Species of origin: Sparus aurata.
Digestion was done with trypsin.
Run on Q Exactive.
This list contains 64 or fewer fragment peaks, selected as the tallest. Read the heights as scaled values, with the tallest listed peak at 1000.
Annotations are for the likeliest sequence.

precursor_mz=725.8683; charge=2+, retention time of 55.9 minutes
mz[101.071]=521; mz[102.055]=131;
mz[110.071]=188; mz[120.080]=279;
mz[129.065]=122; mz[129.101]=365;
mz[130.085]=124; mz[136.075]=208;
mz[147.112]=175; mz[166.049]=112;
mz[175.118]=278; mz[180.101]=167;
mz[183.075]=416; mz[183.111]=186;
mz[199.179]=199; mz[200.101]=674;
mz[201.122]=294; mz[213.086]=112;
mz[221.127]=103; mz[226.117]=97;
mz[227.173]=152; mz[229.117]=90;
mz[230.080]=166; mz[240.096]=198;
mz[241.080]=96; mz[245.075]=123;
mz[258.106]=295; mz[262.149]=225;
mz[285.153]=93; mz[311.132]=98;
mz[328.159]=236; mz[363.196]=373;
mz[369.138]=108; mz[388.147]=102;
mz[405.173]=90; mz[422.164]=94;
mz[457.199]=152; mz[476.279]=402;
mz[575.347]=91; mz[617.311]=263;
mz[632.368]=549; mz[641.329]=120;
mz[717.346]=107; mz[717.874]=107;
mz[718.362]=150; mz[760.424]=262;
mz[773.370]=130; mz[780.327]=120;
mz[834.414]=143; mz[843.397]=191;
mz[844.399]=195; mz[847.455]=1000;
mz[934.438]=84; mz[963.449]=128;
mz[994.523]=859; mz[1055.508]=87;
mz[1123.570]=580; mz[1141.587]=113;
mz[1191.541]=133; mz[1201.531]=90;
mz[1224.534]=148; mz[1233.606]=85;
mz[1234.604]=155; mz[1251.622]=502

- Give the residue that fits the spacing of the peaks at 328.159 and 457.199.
  A residue mass of 129.043, that of glutamate (E), matches the observed gap of 129.040.

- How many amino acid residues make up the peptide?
  The peptide is 13 residues long.

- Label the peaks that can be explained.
  175.118,y1 +R
262.149,y2 +S
363.196,y3 +T
476.279,y4 +L
575.347,y5 +V
632.368,y6 +G
760.424,y7 +Q
847.455,y8 +S
994.523,y9 +F
1123.570,y10 +E
1251.622,y11 +Q
200.101,b2 +AQ
328.159,b3 +Q
457.199,b4 +E
1233.606,y11-18
1234.604,y11-17
617.311,y11-18^2
183.075,b2-17
311.132,b3-17
717.346,p-17^2
240.096,int. QE-18
258.106,int. QE
285.153,int. QGV
405.173,int. QEF
101.071,Q immonium
102.055,E immonium
120.080,F immonium

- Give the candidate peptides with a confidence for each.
  AQQEFSQGVLTSR
Probability: 0.99

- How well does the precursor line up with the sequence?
  The calculated value is m/z 725.8679, and the resulting error is +0.6 ppm.

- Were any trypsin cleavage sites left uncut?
  None present.

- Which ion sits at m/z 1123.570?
  That peak, m/z 1123.570, is y10: the last 10 residues (EFSQGVLTSR), charge 1+.